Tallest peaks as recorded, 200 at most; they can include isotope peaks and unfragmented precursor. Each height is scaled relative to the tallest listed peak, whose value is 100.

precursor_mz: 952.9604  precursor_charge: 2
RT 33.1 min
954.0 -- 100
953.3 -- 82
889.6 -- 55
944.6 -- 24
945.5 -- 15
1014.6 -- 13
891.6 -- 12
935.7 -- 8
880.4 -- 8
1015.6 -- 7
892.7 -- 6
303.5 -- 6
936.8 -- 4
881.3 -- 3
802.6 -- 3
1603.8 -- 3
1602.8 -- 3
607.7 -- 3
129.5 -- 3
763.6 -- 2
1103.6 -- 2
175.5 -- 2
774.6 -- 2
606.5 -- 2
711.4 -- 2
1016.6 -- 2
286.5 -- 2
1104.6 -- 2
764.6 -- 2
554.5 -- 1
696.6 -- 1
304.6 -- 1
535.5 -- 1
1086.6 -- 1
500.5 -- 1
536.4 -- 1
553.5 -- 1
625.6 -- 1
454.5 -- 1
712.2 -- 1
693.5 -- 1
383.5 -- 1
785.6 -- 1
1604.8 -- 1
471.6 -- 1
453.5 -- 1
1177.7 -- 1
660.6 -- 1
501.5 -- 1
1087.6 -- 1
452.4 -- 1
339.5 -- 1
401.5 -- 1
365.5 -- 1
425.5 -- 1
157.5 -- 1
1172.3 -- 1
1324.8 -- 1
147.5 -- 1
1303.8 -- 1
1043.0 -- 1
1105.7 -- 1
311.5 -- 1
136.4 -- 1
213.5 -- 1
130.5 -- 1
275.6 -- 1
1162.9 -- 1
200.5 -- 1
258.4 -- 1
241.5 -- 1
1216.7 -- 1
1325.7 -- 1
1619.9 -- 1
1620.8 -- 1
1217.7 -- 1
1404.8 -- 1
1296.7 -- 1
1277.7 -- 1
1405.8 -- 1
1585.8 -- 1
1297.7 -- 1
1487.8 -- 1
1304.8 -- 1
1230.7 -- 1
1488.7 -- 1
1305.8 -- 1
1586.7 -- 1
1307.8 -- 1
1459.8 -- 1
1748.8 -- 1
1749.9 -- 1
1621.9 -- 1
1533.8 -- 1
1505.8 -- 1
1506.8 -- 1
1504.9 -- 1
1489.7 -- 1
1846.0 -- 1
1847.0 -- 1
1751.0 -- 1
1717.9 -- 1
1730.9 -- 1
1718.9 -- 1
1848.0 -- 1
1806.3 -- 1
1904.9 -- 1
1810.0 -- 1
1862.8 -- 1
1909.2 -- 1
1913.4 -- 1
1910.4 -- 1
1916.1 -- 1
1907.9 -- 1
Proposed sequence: RESQTSIPDYFYDRK 0.99
Mods: none; Chemical formula: C84H125N23O28; Intensity explained: 14%; Bond coverage: 3 of 14; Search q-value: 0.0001; Source protein: Tudor domain-containing protein 3 (TDRD3, Q9H7E2); Protein positions: 443-457; Species: Homo sapiens; Measured neutral mass: 1903.906 Da
Fragment ions: 303.5 y2 | 891.6 y6 | 1103.6 y8 | 802.6 b7 | 1014.6 b9 | 711.4 y5-NH3 | 1086.6 y8-NH3 | 774.6 a7 | 892.7 y6 M+1 | 1015.6 b9 M+1 | 1087.6 y8-NH3 M+1 | 1104.6 y8 M+1

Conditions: The sample was sourced from Homo sapiens. The study asks which proteins associate with the CTP synthetase CTPS1. GFP-tagged CTPS1 or GFP alone was stably expressed in CTPS1-knockout HEK293T cells and pulled down with anti-GFP beads for interactor identification by LC-MS/MS, with four independent samples per bait. Sample details: strain: HEK293T; material: cells; extract: GFP-Trap immunoprecipitate, on-bead tryptic digest. The proteins had been digested by trypsin. The instrument was Orbitrap Fusion, and the fragmentation method was HCD. Fragments were measured at unit resolution, so match them within 0.5 m/z.